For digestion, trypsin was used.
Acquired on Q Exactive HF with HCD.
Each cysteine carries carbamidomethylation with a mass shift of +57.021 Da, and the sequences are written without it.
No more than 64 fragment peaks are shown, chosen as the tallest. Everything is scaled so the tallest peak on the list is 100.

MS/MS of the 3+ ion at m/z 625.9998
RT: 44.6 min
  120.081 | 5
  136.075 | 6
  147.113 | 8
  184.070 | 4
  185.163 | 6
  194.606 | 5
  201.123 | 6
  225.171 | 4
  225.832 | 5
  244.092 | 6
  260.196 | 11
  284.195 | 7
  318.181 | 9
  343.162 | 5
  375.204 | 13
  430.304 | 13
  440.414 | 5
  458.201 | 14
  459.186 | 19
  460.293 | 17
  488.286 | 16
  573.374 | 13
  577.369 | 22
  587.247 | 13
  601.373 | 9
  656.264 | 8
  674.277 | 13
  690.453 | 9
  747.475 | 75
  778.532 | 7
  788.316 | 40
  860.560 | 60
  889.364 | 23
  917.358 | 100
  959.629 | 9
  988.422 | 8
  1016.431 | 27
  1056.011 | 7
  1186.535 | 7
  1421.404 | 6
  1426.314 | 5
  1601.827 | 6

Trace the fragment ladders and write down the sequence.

Precursor (3+) at m/z 625.9998: neutral mass 1874.978 Da.

Series: y; read from: C-terminus; start: water plus a proton (19.018):
y1 147.113: +128.095 = K
y2 260.196: +113.083 = L/I
y4 430.304: +170.108 = possibly A + V, or G + L/I (order not shown)
y5 577.369: +147.065 = F
y6 690.453: +113.084 = L/I
y7 747.475: +57.022 = G
y8 860.560: +113.085 = L/I
y9 959.629: +99.069 = V
Spacing between the final y ion and MH+: 916.36 = an open gap

b series read N-terminus first; origin at a proton (1.007):
b? 458.201: +457.194 = an open gap
b? 587.247: +129.046 = E
b? 674.277: +87.030 = S
b? 788.316: +114.039 = N
b? 917.358: +129.042 = E
b? 1016.431: +99.073 = V
b? 1186.535: +170.104 = possibly A + V, or G + L/I (order not shown)

Combined: [457.194]ESNEVLGLF[170.108]LK. These steps give only the mass of each gap. Read L as L or I.

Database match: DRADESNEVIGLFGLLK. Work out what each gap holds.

457.194 Da is DRAD, whose residues add up to 457.192.
170.108 Da is GL, whose residues add up to 170.106.
Whole peptide: calculated 1874.974 Da, measured 1874.978.

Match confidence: 99%
Fragment ions: 917.358 = b8 | 747.475 = y7 | 860.560 = y8 | 788.316 = b7 | 1016.431 = b9 | 889.364 = a8 | 577.369 = y5 | 459.186 = b8(2+) | 458.201 = b4 | 430.304 = y4 | 587.247 = b5 | 375.204 = internal GLFG | 674.277 = b6 | 260.196 = y2 | 318.181 = internal GLF | 690.453 = y6 | 959.629 = y9 | 147.113 = y1 | 656.264 = b6-H2O | 1186.535 = b11 | 284.195 = internal IGL | 244.092 = internal NE | 343.162 = internal NEV | 120.081 = imm. F